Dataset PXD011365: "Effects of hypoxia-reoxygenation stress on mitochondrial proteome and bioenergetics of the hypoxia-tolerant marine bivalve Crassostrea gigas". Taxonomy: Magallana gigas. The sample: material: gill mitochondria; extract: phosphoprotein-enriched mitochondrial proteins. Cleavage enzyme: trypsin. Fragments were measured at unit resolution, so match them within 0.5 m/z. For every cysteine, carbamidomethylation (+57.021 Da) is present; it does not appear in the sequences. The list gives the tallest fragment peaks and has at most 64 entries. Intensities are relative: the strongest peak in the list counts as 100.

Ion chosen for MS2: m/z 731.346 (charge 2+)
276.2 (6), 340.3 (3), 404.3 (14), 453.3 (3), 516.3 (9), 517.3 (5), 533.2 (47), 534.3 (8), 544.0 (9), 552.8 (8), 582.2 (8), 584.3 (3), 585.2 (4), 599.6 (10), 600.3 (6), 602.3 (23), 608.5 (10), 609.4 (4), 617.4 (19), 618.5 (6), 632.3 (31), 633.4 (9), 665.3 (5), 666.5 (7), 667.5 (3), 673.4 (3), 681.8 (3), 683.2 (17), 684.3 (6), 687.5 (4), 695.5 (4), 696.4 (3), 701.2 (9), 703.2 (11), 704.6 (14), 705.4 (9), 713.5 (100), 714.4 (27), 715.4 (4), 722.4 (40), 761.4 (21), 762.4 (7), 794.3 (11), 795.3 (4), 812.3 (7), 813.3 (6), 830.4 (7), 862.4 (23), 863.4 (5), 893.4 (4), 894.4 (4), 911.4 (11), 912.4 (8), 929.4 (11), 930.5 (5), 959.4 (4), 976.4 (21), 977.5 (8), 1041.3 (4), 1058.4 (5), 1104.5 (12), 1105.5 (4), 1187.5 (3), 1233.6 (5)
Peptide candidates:
#1 EVEQNTEVEQTR	99%
Elemental formula: C58H96N18O26; Calculated mass: 1460.6743 Da; Observed mass: 1460.677 Da; Stretches of unproven order: E1-V2, T11-R12
Fragment annotation: {"y2": 276.2, "y3": 404.3, "y4-NH3": 516.3, "y4": 533.2, "y4 iso1": 534.3, "y9-H2O(2+)": 544.0, "y9(2+)": 552.8, "b5-H2O": 582.2, "b5": 600.3, "y10-H2O(2+)": 608.5, "y10(2+)": 617.4, "y5": 632.3, "y5 iso1": 633.4, "b6-H2O": 683.2, "b6": 701.2, "prec-H2O(2+)": 722.4, "y6": 761.4, "y6 iso1": 762.4, "b7-H2O": 812.3, "b7": 830.4, "y7": 862.4, "y7 iso1": 863.4, "b8-H2O": 911.4, "b8": 929.4, "b8 iso1": 930.5, "y8-NH3": 959.4, "y8": 976.4, "y8 iso1": 977.5, "b9-NH3": 1041.3, "b9": 1058.4, "y9": 1104.5, "y9 iso1": 1105.5, "y10": 1233.6}